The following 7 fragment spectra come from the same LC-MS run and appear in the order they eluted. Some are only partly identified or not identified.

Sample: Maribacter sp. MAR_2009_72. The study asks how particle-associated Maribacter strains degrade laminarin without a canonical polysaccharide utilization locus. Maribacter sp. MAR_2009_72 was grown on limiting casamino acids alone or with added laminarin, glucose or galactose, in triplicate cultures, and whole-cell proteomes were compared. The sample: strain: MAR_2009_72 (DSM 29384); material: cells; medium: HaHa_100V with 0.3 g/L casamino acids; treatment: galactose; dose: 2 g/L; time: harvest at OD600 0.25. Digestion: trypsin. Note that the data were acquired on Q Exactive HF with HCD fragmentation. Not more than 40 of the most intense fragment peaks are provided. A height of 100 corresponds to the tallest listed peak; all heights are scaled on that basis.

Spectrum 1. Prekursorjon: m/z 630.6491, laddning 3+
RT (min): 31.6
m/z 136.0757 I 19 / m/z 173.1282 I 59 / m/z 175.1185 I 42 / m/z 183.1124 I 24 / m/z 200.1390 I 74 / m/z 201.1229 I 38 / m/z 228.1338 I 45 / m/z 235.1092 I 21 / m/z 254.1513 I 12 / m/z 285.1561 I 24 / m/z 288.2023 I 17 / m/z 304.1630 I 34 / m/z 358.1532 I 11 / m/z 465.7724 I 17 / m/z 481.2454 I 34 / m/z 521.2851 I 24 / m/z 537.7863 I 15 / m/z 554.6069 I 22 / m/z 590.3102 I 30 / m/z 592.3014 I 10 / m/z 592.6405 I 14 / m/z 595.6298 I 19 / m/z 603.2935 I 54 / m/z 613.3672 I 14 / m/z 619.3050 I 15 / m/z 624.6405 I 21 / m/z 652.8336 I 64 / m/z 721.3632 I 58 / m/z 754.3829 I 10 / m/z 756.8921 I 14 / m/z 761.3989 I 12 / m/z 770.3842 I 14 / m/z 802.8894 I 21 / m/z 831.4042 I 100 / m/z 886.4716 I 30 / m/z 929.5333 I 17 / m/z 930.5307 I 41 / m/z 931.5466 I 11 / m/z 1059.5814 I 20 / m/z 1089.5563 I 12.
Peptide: NLGYHVMSTVPTREER with an M+1 precursor
Estimated probability: 0.99
Alternative assignments: none in contention
Marked peaks:
m/z 136.0757 I 19 imm(Y) / m/z 173.1282 I 59 int TV-CO / m/z 175.1185 I 42 y1 / m/z 183.1124 I 24 int TV-H2O / m/z 200.1390 I 74 a2 / m/z 201.1229 I 38 int TV / m/z 228.1338 I 45 b2 / m/z 235.1092 I 21 ? / m/z 254.1513 I 12 ? / m/z 285.1561 I 24 b3 / m/z 288.2023 I 17 ? / m/z 304.1630 I 34 y2 / m/z 358.1532 I 11 int GYH / m/z 465.7724 I 17 ? / m/z 481.2454 I 34 ? / m/z 521.2851 I 24 ? / m/z 537.7863 I 15 ? / m/z 554.6069 I 22 y14 3+ / m/z 590.3102 I 30 ? / m/z 592.3014 I 10 y15 3+ / m/z 592.6405 I 14 y15 3+ isotope / m/z 595.6298 I 19 ? / m/z 603.2935 I 54 y10 2+ / m/z 613.3672 I 14 ? / m/z 619.3050 I 15 ? / m/z 624.6405 I 21 prec-NH3 3+ / m/z 652.8336 I 64 y11 2+ / m/z 721.3632 I 58 y12 2+ / m/z 754.3829 I 10 ? / m/z 756.8921 I 14 ? / m/z 761.3989 I 12 ? / m/z 770.3842 I 14 y6-NH3 / m/z 802.8894 I 21 y13 2+ / m/z 831.4042 I 100 y14 2+ / m/z 886.4716 I 30 y7 / m/z 929.5333 I 17 ? / m/z 930.5307 I 41 ? / m/z 931.5466 I 11 ? / m/z 1059.5814 I 20 ? / m/z 1089.5563 I 12 ?.

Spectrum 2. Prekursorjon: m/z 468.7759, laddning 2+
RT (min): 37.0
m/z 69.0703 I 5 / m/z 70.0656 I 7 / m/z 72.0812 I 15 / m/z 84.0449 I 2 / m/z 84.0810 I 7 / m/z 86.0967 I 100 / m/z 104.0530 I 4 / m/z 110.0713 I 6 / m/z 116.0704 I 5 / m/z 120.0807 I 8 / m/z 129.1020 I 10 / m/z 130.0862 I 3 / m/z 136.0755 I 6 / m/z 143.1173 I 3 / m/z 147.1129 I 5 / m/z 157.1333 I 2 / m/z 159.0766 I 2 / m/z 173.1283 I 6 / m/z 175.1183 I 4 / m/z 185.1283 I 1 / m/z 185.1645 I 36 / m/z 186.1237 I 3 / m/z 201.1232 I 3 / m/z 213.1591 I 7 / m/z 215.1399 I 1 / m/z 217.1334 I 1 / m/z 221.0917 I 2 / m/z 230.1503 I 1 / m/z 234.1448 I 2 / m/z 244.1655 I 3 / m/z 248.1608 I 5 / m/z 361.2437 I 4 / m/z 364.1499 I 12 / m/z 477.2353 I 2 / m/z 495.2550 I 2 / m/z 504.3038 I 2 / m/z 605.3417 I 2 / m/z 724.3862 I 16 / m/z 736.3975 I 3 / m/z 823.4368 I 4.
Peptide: IVGYE(me)LTK
Estimated probability: 0.75
Alternative assignments: LVGYE(me)LTK 0.15
Marked peaks, assuming the first:
m/z 69.0703 I 5 ? / m/z 70.0656 I 7 ? / m/z 72.0812 I 15 imm(V) / m/z 84.0449 I 2 ? / m/z 84.0810 I 7 imm(K-NH3) / m/z 86.0967 I 100 imm(L/I) / m/z 104.0530 I 4 ? / m/z 110.0713 I 6 ? / m/z 116.0704 I 5 ? / m/z 120.0807 I 8 ? / m/z 129.1020 I 10 y1-H2O / m/z 130.0862 I 3 y1-NH3 / m/z 136.0755 I 6 imm(Y) / m/z 143.1173 I 3 ? / m/z 147.1129 I 5 y1 / m/z 157.1333 I 2 ? / m/z 159.0766 I 2 ? / m/z 173.1283 I 6 ? / m/z 175.1183 I 4 ? / m/z 185.1283 I 1 ? / m/z 185.1645 I 36 a2 / m/z 186.1237 I 3 ? / m/z 201.1232 I 3 ? / m/z 213.1591 I 7 b2 / m/z 215.1399 I 1 int LT / m/z 217.1334 I 1 ? / m/z 221.0917 I 2 int GY / m/z 230.1503 I 1 y2-H2O / m/z 234.1448 I 2 ? / m/z 244.1655 I 3 ? / m/z 248.1608 I 5 y2 / m/z 361.2437 I 4 y3 / m/z 364.1499 I 12 int GYE(me) / m/z 477.2353 I 2 int GYE(me)L / m/z 495.2550 I 2 ? / m/z 504.3038 I 2 y4 / m/z 605.3417 I 2 ? / m/z 724.3862 I 16 y6 / m/z 736.3975 I 3 ? / m/z 823.4368 I 4 ?.

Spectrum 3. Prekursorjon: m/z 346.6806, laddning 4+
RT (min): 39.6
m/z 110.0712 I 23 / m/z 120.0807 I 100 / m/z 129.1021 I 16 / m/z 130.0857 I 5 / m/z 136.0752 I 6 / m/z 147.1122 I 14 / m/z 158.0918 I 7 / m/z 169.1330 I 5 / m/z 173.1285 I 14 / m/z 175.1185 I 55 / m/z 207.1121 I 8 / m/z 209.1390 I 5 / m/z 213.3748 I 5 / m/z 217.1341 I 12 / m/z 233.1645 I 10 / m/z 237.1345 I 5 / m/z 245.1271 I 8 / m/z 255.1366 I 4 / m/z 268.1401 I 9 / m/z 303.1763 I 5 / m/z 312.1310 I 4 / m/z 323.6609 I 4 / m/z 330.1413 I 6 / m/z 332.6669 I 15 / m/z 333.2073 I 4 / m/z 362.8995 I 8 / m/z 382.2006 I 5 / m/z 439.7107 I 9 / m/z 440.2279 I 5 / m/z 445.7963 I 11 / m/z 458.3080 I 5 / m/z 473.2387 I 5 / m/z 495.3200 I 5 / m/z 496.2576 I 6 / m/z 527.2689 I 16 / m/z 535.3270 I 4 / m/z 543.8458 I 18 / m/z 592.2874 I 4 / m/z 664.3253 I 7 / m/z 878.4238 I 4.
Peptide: FPFIDVHSHQR with an M+1 precursor
Estimated probability: 0.99
Alternative assignments: none in contention
Marked peaks:
m/z 110.0712 I 23 imm(H) / m/z 120.0807 I 100 imm(F) / m/z 129.1021 I 16 ? / m/z 130.0857 I 5 ? / m/z 136.0752 I 6 ? / m/z 147.1122 I 14 ? / m/z 158.0918 I 7 y1-NH3 / m/z 169.1330 I 5 ? / m/z 173.1285 I 14 ? / m/z 175.1185 I 55 y1 / m/z 207.1121 I 8 ? / m/z 209.1390 I 5 int VH-CO / m/z 213.3748 I 5 ? / m/z 217.1341 I 12 a2 / m/z 233.1645 I 10 ? / m/z 237.1345 I 5 int VH / m/z 245.1271 I 8 b2 / m/z 255.1366 I 4 y6 3+ / m/z 268.1401 I 9 ? / m/z 303.1763 I 5 y2 / m/z 312.1310 I 4 ? / m/z 323.6609 I 4 y5-H2O 2+ / m/z 330.1413 I 6 ? / m/z 332.6669 I 15 y5 2+ / m/z 333.2073 I 4 ? / m/z 362.8995 I 8 ? / m/z 382.2006 I 5 y6 2+ / m/z 439.7107 I 9 y7 2+ / m/z 440.2279 I 5 y3 / m/z 445.7963 I 11 ? / m/z 458.3080 I 5 ? / m/z 473.2387 I 5 int PFID / m/z 495.3200 I 5 ? / m/z 496.2576 I 6 y8 2+ / m/z 527.2689 I 16 y4 / m/z 535.3270 I 4 ? / m/z 543.8458 I 18 ? / m/z 592.2874 I 4 ? / m/z 664.3253 I 7 y5 / m/z 878.4238 I 4 y7.

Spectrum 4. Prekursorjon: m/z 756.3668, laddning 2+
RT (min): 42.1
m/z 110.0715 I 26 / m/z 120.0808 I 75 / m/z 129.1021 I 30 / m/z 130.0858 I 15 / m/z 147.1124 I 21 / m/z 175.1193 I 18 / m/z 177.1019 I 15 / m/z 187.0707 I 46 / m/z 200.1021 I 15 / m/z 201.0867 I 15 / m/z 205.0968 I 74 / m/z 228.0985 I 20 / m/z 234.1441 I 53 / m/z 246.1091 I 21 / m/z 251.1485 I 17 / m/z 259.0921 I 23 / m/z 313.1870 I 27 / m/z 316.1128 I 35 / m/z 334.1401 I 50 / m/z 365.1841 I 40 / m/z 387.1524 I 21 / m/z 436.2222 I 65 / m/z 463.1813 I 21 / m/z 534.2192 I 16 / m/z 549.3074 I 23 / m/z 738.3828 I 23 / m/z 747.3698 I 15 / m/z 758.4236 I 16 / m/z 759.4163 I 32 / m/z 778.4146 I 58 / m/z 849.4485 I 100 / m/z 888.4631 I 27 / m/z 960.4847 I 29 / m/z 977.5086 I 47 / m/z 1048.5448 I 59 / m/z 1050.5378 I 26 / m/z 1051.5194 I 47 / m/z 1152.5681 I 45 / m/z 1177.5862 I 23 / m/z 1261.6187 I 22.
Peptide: FGEEAQATQIAMSK with an M+1 precursor
Estimated probability: 0.99
Alternative assignments: none in contention
Marked peaks:
m/z 110.0715 I 26 ? / m/z 120.0808 I 75 imm(F) / m/z 129.1021 I 30 y1-H2O / m/z 130.0858 I 15 y1-NH3 / m/z 147.1124 I 21 y1 / m/z 175.1193 I 18 ? / m/z 177.1019 I 15 a2 / m/z 187.0707 I 46 int GE / m/z 200.1021 I 15 int AQ / m/z 201.0867 I 15 int EA / m/z 205.0968 I 74 b2 / m/z 228.0985 I 20 ? / m/z 234.1441 I 53 y2 / m/z 246.1091 I 21 ? / m/z 251.1485 I 17 ? / m/z 259.0921 I 23 int EE / m/z 313.1870 I 27 int QIA / m/z 316.1128 I 35 int GEE / m/z 334.1401 I 50 b3 / m/z 365.1841 I 40 y3 / m/z 387.1524 I 21 int GEEA / m/z 436.2222 I 65 y4 / m/z 463.1813 I 21 b4 / m/z 534.2192 I 16 b5 / m/z 549.3074 I 23 y5 / m/z 738.3828 I 23 ? / m/z 747.3698 I 15 ? / m/z 758.4236 I 16 ? / m/z 759.4163 I 32 ? / m/z 778.4146 I 58 y7 / m/z 849.4485 I 100 y8 / m/z 888.4631 I 27 ? / m/z 960.4847 I 29 y9-NH3 / m/z 977.5086 I 47 y9 / m/z 1048.5448 I 59 y10 / m/z 1050.5378 I 26 ? / m/z 1051.5194 I 47 ? / m/z 1152.5681 I 45 ? / m/z 1177.5862 I 23 y11 / m/z 1261.6187 I 22 ?.

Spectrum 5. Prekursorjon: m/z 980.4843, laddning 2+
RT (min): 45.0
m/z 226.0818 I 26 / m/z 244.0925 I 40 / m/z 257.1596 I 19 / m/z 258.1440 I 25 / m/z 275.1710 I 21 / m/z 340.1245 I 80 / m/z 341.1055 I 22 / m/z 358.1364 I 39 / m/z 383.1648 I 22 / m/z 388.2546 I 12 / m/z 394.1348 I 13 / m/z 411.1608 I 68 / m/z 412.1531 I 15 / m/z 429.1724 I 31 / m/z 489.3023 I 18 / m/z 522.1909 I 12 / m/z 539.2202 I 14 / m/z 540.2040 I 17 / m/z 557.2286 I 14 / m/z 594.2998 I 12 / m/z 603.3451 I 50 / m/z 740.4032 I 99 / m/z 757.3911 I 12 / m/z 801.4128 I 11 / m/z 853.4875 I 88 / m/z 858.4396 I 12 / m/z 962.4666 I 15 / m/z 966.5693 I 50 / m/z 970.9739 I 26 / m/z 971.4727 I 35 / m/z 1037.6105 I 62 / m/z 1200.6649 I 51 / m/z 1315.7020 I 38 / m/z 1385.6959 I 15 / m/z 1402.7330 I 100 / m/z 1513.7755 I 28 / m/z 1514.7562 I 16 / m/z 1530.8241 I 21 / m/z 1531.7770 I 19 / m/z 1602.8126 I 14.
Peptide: ENNAQSDYAIIHNTLQK with an M+1 precursor
Estimated probability: 0.99
Alternative assignments: none in contention
Marked peaks:
m/z 226.0818 I 26 b2-H2O / m/z 244.0925 I 40 b2 / m/z 257.1596 I 19 y2-H2O / m/z 258.1440 I 25 y2-NH3 / m/z 275.1710 I 21 y2 / m/z 340.1245 I 80 b3-H2O / m/z 341.1055 I 22 b3-NH3 / m/z 358.1364 I 39 b3 / m/z 383.1648 I 22 ? / m/z 388.2546 I 12 y3 / m/z 394.1348 I 13 ? / m/z 411.1608 I 68 b4-H2O / m/z 412.1531 I 15 ? / m/z 429.1724 I 31 b4 / m/z 489.3023 I 18 y4 / m/z 522.1909 I 12 ? / m/z 539.2202 I 14 b5-H2O / m/z 540.2040 I 17 b5-NH3 / m/z 557.2286 I 14 b5 / m/z 594.2998 I 12 ? / m/z 603.3451 I 50 y5 / m/z 740.4032 I 99 y6 / m/z 757.3911 I 12 y13-NH3 2+ / m/z 801.4128 I 11 y14 2+ / m/z 853.4875 I 88 y7 / m/z 858.4396 I 12 y15 2+ / m/z 962.4666 I 15 ? / m/z 966.5693 I 50 y8 / m/z 970.9739 I 26 prec-H2O 2+ / m/z 971.4727 I 35 prec-NH3 2+ / m/z 1037.6105 I 62 y9 / m/z 1200.6649 I 51 y10 / m/z 1315.7020 I 38 y11 / m/z 1385.6959 I 15 y12-NH3 / m/z 1402.7330 I 100 y12 / m/z 1513.7755 I 28 y13-NH3 / m/z 1514.7562 I 16 ? / m/z 1530.8241 I 21 ? / m/z 1531.7770 I 19 ? / m/z 1602.8126 I 14 ?.

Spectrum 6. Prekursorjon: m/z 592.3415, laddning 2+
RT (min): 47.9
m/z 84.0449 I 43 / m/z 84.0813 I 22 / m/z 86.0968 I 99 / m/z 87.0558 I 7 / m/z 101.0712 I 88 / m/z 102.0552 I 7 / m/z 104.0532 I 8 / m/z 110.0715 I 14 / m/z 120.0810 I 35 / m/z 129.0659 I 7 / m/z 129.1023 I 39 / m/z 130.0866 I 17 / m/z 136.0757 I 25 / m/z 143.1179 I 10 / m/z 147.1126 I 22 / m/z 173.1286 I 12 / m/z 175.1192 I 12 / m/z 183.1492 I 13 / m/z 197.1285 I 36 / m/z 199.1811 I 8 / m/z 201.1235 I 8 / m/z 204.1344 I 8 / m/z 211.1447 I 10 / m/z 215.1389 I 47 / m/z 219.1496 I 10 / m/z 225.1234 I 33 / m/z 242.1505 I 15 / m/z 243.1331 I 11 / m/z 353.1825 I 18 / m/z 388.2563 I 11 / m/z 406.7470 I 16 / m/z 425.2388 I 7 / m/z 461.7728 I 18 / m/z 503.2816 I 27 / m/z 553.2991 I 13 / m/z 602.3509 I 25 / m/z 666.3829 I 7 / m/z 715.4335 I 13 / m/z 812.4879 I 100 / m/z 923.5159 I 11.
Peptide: ELQPLVDQIK with an M+1 precursor
Estimated probability: 0.99
Alternative assignments: none in contention
Marked peaks:
m/z 84.0449 I 43 imm(E-H2O) / m/z 84.0813 I 22 imm(K-NH3) / m/z 86.0968 I 99 imm(L/I) / m/z 87.0558 I 7 ? / m/z 101.0712 I 88 imm(Q) / m/z 102.0552 I 7 a1 / m/z 104.0532 I 8 ? / m/z 110.0715 I 14 ? / m/z 120.0810 I 35 ? / m/z 129.0659 I 7 ? / m/z 129.1023 I 39 y1-H2O / m/z 130.0866 I 17 y1-NH3 / m/z 136.0757 I 25 ? / m/z 143.1179 I 10 ? / m/z 147.1126 I 22 y1 / m/z 173.1286 I 12 ? / m/z 175.1192 I 12 ? / m/z 183.1492 I 13 int PL-CO / m/z 197.1285 I 36 ? / m/z 199.1811 I 8 ? / m/z 201.1235 I 8 ? / m/z 204.1344 I 8 ? / m/z 211.1447 I 10 int PL / m/z 215.1389 I 47 a2 / m/z 219.1496 I 10 ? / m/z 225.1234 I 33 b2-H2O / m/z 242.1505 I 15 int LQ / m/z 243.1331 I 11 b2 / m/z 353.1825 I 18 b3-H2O / m/z 388.2563 I 11 y3 / m/z 406.7470 I 16 y7 2+ / m/z 425.2388 I 7 int PLVD / m/z 461.7728 I 18 y8-H2O 2+ / m/z 503.2816 I 27 y4 / m/z 553.2991 I 13 int PLVDQ / m/z 602.3509 I 25 y5 / m/z 666.3829 I 7 int PLVDQI / m/z 715.4335 I 13 y6 / m/z 812.4879 I 100 y7 / m/z 923.5159 I 11 y8-NH3.

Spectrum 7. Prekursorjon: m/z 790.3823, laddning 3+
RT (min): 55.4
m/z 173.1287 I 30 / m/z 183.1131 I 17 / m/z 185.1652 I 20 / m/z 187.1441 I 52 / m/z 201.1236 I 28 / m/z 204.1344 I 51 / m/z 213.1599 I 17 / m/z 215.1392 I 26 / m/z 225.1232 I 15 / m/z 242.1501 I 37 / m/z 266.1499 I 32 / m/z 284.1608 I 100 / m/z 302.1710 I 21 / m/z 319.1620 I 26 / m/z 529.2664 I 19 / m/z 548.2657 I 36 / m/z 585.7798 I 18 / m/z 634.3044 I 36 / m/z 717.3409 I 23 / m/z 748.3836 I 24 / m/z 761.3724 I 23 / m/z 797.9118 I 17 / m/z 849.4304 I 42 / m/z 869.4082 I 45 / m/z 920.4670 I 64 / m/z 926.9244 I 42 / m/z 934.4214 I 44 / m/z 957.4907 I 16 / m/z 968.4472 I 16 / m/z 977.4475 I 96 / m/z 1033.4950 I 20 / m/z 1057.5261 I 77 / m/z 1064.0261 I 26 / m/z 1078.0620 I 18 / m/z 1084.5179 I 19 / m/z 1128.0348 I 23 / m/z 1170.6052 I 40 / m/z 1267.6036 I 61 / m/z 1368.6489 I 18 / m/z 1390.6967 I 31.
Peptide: ISTLTDSEMGYLHATSLTQDGK with an M+1 precursor
Estimated probability: 0.99
Alternative assignments: none in contention
Marked peaks:
m/z 173.1287 I 30 a2 / m/z 183.1131 I 17 b2-H2O / m/z 185.1652 I 20 ? / m/z 187.1441 I 52 int TL-CO / m/z 201.1236 I 28 b2 / m/z 204.1344 I 51 y2 / m/z 213.1599 I 17 ? / m/z 215.1392 I 26 int TL / m/z 225.1232 I 15 ? / m/z 242.1501 I 37 ? / m/z 266.1499 I 32 ? / m/z 284.1608 I 100 b3-H2O / m/z 302.1710 I 21 b3 / m/z 319.1620 I 26 y3 / m/z 529.2664 I 19 y10 2+ / m/z 548.2657 I 36 y5 / m/z 585.7798 I 18 ? / m/z 634.3044 I 36 ? / m/z 717.3409 I 23 ? / m/z 748.3836 I 24 y7 / m/z 761.3724 I 23 y14 2+ / m/z 797.9118 I 17 ? / m/z 849.4304 I 42 y8 / m/z 869.4082 I 45 y16 2+ / m/z 920.4670 I 64 y9 / m/z 926.9244 I 42 y17 2+ / m/z 934.4214 I 44 ? / m/z 957.4907 I 16 ? / m/z 968.4472 I 16 y18-H2O 2+ / m/z 977.4475 I 96 y18 2+ / m/z 1033.4950 I 20 ? / m/z 1057.5261 I 77 y10 / m/z 1064.0261 I 26 ? / m/z 1078.0620 I 18 ? / m/z 1084.5179 I 19 y20 2+ / m/z 1128.0348 I 23 y21 2+ / m/z 1170.6052 I 40 y11 / m/z 1267.6036 I 61 ? / m/z 1368.6489 I 18 ? / m/z 1390.6967 I 31 y13.